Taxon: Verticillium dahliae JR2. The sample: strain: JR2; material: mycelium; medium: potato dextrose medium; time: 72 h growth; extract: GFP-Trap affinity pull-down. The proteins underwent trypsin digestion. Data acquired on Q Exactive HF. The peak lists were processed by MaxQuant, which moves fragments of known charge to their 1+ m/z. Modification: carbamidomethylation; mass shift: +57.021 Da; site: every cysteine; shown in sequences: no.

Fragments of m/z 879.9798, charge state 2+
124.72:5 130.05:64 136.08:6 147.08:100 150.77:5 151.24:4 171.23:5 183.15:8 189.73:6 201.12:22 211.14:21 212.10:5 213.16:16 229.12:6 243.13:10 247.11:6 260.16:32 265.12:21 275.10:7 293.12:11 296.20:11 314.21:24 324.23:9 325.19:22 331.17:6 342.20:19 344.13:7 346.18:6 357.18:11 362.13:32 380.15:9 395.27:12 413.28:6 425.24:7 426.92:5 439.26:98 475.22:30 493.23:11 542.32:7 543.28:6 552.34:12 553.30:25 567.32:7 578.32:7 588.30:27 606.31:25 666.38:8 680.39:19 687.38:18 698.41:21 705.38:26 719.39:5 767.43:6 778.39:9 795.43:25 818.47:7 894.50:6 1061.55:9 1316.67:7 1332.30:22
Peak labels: 130.05 y1-NH3 | 136.08 Imm-Y | 147.08 y1 | 183.15 int PL-CO | 201.12 int SL | 211.14 int PL | 212.10 int NP | 213.16 int LV | 229.12 int LD | 243.13 y2-NH3 | 260.16 y2 | 265.12 a2 | 275.10 b2-H2O | 293.12 b2 | 296.20 int SLL-H2O | 314.21 int SLL | 324.23 int PLL | 325.19 int NPL | 342.20 int VLE | 357.18 y3-H2O | 362.13 b3-H2O | 380.15 b3 | 413.28 int SLLV | 439.26 int PLLD | 475.22 b4-H2O | 493.23 b4 | 552.34 int PLLDI | 578.32 a5 | 588.30 b5-H2O | 606.31 b5 | 680.39 y6-H2O | 687.38 b6-H2O | 698.41 y6 | 705.38 b6 | 795.43 y7-NH3 | 818.47 b7 | 1061.55 b9
Possible peptides:
- EYSLLVLENPLLDIQ [99%]
PTMs: none | Chemical formula: C81H131N17O26 | Explained intensity: 82% | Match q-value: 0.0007 | Specificity: one end was not made by the enzyme